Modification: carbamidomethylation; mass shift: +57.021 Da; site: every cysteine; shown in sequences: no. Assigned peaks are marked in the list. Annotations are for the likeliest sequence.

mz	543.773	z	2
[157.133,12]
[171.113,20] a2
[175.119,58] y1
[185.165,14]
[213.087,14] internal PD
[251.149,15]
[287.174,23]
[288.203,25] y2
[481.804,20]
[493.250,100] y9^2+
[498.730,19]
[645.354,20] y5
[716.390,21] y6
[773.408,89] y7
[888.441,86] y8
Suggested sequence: TPDGAEVELR - firm
Modified residues: none
Formula: C45H75N13O18
Intensity explained: 81%
Bonds covered: 7 of 9
Protein match: Probable secretion pathway ATPase (PA5210, Q9HTY0)
Residues: 286-295
Taxon: Pseudomonas aeruginosa
Stretches of unproven order: E6-E8

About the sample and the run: Sample organism: Pseudomonas aeruginosa PAO1. Sample details: material: cells; medium: M9 minimal medium; time: 16 h (mid-log phase). Proteolysis was carried out with trypsin. Instrument | Q Exactive.